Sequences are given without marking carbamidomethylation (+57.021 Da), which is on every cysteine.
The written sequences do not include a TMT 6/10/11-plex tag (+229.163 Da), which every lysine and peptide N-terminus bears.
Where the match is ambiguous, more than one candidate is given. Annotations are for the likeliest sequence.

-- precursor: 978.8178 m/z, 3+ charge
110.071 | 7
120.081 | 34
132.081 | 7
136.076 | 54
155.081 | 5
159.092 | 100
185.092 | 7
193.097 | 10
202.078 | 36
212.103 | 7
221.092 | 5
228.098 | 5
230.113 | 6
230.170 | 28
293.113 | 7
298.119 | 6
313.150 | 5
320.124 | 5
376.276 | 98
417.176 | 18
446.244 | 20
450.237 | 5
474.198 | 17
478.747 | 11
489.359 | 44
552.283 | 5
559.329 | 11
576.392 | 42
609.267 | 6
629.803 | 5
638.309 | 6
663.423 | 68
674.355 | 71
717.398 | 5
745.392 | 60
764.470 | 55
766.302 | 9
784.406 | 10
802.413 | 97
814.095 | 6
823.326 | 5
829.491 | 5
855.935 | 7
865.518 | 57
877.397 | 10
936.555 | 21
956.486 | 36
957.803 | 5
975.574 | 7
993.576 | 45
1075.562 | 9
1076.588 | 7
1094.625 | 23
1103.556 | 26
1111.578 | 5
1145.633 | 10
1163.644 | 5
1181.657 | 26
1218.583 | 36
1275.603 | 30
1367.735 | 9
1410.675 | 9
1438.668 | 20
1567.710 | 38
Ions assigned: 120.081 immonium F; 136.076 immonium Y; 155.081 GP internal; 159.092 immonium W; 193.097 GY-CO internal; 212.103 GPG internal; 221.092 GY internal; 230.113 TGA internal; 230.170 intact tag; 293.113 YE internal; 320.124 GFD internal; 376.276 y1; 417.176 PGFD internal; 446.244 b2; 474.198 PGFDG internal; 489.359 y2; 559.329 b3; 576.392 y3; 663.423 y4; 674.355 b4; 717.398 a5; 745.392 b5; 764.470 y5; 784.406 b6-H2O; 802.413 b6; 865.518 y6; 936.555 y7; 956.486 b8; 975.574 y8-H2O; 993.576 y8; 1075.562 a9; 1094.625 y9; 1103.556 b9; 1163.644 y10-H2O; 1181.657 y10; 1218.583 b10; 1275.603 b11; 1367.735 y11; 1410.675 a12; 1438.668 b12; 1567.710 b13
Assignment: TDLDAGPGFDGYEWSTGATTSSIK
P(correct): 99%
PTMs: only the fixed ones
Calculated mass: 2933.4336 Da
Precursor error: -0.7 ppm
Share of listed intensity explained: 88%
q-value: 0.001
Observed mass: 2933.432 Da

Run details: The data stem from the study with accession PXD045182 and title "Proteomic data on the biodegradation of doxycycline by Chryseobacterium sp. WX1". The sample was prepared from Chryseobacterium sp. P567. Recorded for this sample: strain: WX1; material: cells; time: 24 h; medium: doxycycline degradation medium. Enzymatic digestion was performed using trypsin. Instrument: Orbitrap Exploris 480; fragmentation: HCD.